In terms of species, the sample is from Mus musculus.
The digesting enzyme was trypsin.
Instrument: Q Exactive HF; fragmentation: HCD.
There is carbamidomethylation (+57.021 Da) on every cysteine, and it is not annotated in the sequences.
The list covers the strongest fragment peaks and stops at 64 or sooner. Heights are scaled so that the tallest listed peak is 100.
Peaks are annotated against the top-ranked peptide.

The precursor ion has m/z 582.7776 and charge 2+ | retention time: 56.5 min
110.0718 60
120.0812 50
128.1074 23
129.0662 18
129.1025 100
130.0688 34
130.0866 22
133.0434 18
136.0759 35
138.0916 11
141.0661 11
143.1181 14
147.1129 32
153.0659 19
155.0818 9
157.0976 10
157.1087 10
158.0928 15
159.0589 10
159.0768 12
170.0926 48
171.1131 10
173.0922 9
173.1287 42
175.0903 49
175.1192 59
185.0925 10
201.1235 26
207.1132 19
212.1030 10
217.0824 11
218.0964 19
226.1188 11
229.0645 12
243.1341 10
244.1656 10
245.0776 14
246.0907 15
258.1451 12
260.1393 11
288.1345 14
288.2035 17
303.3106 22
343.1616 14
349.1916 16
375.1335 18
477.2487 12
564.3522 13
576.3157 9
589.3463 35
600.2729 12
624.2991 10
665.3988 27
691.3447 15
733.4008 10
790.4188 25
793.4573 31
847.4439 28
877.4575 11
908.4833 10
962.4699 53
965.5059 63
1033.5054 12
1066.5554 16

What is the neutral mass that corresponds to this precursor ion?
That works out to 1163.541 Da: (m/z − 1.00728) × 2.

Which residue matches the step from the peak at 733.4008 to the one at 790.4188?
The residue mass of glycine (G) is 57.0215, which matches the gap of 57.0180.

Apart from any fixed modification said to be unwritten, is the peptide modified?
No reportable modification.

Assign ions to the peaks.
y1 = 175.1192 | y5 = 589.3463 | y7 = 733.4008 | y8 = 790.4188 | y9 = 847.4439 | y10 = 962.4699 | y11 = 1033.5054 | b4 = 375.1335 | y1-H2O = 157.1087 | y1-NH3 = 158.0928 | a2 = 175.0903 | Imm-F = 120.0812

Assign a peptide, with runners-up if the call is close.
MADGGGSPFLGR (95%)
Likely co-fragmented peptide: NMEVDVQAMK, charge 2, m/z 582.77; its peaks: y1 = 147.1129 | b2 = 246.0907 | y3 = 349.1916 | y4 = 477.2487 | y5 = 576.3157 | y6 = 691.3447